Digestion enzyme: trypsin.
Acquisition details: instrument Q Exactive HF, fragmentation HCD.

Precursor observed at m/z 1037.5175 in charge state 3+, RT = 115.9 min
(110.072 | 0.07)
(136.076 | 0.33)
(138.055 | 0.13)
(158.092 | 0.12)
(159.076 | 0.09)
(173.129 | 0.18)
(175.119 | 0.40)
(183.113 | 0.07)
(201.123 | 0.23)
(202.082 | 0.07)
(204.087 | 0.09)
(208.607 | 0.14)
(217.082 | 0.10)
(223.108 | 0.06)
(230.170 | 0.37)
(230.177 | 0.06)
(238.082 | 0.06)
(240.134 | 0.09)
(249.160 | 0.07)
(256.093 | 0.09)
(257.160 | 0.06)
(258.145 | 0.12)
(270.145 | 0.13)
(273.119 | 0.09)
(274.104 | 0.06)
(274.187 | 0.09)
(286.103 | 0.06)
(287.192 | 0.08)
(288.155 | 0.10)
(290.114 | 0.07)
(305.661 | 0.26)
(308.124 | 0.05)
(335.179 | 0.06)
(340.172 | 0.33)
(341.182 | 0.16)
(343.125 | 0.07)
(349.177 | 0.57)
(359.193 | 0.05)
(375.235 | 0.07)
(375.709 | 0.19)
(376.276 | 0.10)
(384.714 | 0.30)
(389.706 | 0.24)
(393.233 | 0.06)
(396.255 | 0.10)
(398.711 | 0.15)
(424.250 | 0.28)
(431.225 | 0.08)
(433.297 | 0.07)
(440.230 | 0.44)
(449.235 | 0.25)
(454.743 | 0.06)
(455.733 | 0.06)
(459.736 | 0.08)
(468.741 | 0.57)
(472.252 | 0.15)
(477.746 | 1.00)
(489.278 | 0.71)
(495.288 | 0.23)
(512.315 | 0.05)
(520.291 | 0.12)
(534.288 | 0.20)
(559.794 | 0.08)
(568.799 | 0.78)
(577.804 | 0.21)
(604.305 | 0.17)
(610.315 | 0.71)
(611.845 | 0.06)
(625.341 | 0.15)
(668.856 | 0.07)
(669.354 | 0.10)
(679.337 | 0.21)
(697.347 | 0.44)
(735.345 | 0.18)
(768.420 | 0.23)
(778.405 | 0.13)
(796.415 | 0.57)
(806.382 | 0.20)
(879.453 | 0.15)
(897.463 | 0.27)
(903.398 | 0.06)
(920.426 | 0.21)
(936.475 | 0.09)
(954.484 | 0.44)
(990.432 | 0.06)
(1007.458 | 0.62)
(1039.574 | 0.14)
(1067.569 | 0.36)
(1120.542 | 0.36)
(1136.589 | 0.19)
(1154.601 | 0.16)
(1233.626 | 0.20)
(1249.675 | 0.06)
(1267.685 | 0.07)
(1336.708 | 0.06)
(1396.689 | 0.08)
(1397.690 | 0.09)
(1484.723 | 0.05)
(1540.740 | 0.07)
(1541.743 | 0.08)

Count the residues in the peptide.
Residues: 28.

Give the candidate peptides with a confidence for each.
(+229.16)-GHADSVTGLSLSSEGSYLLSNAMDNTVR
Estimated confidence: almost certain, 99%
Runners-up: none found

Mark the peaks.
b(8) 2+ = 477.746, b(10)-H2O 2+ = 568.799, b(4) = 610.315, y(4) = 489.278, y(9) = 1007.458, b(6) = 796.415, b(5) 2+ = 349.177, b(8)-H2O 2+ = 468.741, b(7)-H2O 2+ = 440.230, b(5) = 697.347, b(8) = 954.484, y(1) = 175.119, intact tag = 230.170, y(10) = 1120.542, b(9) = 1067.569, immonium Y = 136.076, b(5)-H2O 2+ = 340.172, b(2) = 424.250, b(7) = 897.463, b(4) 2+ = 305.661, b(7) 2+ = 449.235, b(6)-H2O 2+ = 389.706, b(3) = 495.288, internal VT = 201.123, a(6) = 768.420, b(5)-H2O = 679.337, y(8) = 920.426, b(10) 2+ = 577.804, b(9) 2+ = 534.288, y(7) = 806.382, y(11) = 1233.626, b(10)-H2O = 1136.589, y(6) = 735.345, internal VT-CO = 173.129, y(5) = 604.305, b(10) = 1154.601, b(7)-H2O = 879.453, b(6) 2+ = 398.711, b(11)-H2O 2+ = 625.341, y(4)-NH3 = 472.252, a(9) = 1039.574, b(6)-H2O = 778.405, internal SVT-H2O = 270.145, y(1)-NH3 = 158.092, internal VTG = 258.145, internal SE = 217.082, a(5) = 669.354, a(2) = 396.255, internal SVT = 288.155, internal ADS-H2O = 256.093, internal TG = 159.076, internal SNA = 273.119, b(8)-H2O = 936.475, y(12) 13C = 1397.690, y(2) = 274.187, internal VTG-H2O = 240.134, b(1) = 287.192, y(12) = 1396.689, y(14) 13C = 1541.743, immonium H = 110.072, internal VT-H2O = 183.113, b(11) = 1267.685, y(14) = 1540.740, b(12)-H2O 2+ = 668.856, internal SN = 202.082, internal GSY-H2O = 290.114, y(3) = 375.235, y(2)-NH3 = 257.160, y(8)-NH3 = 903.398, internal ADS = 274.104, y(9)-NH3 = 990.432, b(11)-H2O = 1249.675, b(12)-H2O = 1336.708, internal GSY = 308.124, internal TGLS = 359.193

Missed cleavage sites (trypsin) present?
No.

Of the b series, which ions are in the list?
b1, b2, b3, b4, b5, b6, b7, b8, b9, b10 and b11.

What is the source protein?
U5 small nuclear ribonucleoprotein 40 kDa protein (SNRNP40, Q96DI7), residues 233 to 260.